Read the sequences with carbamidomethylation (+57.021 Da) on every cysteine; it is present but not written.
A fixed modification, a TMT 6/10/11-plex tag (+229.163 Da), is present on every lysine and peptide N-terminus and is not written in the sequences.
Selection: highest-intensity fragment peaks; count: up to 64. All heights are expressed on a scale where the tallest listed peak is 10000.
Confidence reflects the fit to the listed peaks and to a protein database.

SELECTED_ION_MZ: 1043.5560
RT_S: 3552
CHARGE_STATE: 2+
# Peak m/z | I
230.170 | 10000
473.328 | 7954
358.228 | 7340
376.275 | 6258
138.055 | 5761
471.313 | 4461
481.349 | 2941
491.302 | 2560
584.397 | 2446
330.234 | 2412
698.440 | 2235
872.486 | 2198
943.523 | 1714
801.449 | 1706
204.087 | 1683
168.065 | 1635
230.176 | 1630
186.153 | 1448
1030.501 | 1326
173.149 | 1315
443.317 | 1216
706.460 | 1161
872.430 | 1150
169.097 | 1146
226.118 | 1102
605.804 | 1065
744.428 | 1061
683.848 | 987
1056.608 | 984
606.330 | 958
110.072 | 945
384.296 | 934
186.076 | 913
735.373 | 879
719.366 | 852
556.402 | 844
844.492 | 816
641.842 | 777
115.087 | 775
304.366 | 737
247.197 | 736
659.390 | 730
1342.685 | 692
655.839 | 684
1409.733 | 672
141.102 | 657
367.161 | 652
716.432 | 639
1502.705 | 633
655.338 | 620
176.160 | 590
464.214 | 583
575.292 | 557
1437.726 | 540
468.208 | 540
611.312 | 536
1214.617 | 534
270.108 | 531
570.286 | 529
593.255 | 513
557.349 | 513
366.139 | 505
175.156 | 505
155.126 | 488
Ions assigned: y1 +K = 376.275 | y2 +D = 491.302 | y3 +D = 606.330 | y4 +E = 735.373 | y5 +H = 872.430 | y7 +GT = 1030.501 | y9 +AI = 1214.617 | y11 +GA = 1342.685 | y12 +C = 1502.705 | b1 +Q = 358.228 | b2 +L = 471.313 | b3 +L = 584.397 | b4 +C = 744.428 | b5 +G = 801.449 | b6 +A = 872.486 | b7 +A = 943.523 | b8 +I = 1056.608 | a1 = 330.234 | a2 = 443.317 | a3 = 556.402 | a4 = 716.432 | a6 = 844.492 | imm. H = 110.072 | tag ion = 230.170
Proposed peptides: {"QLLCGAAIGTHEDDK": "99%"}
PTMs: only the fixed ones | Formula: C83[13C]8H150N22[15N]2O29S | Theoretical neutral mass: 2085.0930 Da | Precursor mass error: +2.1 ppm | Share of listed intensity explained: 52% | From protein: Inosine-5'-monophosphate dehydrogenase 2 (IMPDH2, P12268) | Neutral mass: 2085.097 Da

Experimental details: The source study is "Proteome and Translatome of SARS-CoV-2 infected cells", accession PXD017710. Biological source: Homo sapiens. The sample: run type: fraction series; material: cells; fraction: 3. The sample was digested using trypsin. For these measurements the instrument was Q Exactive HF and fragmentation was done by HCD.